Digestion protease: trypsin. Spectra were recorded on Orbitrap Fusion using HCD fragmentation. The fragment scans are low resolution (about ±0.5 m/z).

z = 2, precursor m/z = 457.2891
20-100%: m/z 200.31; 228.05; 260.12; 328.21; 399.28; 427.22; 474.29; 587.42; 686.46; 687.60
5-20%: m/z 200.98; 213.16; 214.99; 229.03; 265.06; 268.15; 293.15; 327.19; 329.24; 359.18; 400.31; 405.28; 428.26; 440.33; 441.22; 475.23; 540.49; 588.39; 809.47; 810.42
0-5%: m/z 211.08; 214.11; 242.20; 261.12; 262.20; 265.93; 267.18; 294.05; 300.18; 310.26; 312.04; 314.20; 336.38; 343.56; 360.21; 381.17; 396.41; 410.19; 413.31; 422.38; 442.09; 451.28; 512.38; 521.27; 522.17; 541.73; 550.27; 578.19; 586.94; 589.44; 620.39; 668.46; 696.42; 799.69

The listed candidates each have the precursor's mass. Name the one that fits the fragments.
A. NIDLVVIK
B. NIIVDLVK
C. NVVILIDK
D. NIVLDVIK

D, that is, NIVLDVIK.

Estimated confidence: 99%
Marked peaks: {"686.46": "y6", "687.60": "y6 M+1", "200.31": "a2", "587.42": "y5", "260.12": "y2", "228.05": "b2", "474.29": "y4", "359.18": "y3", "588.39": "y5 M+1", "440.33": "b4", "327.19": "b3", "475.23": "y4 M+1", "242.20": "y2-H2O", "211.08": "b2-NH3", "360.21": "y3 M+1"}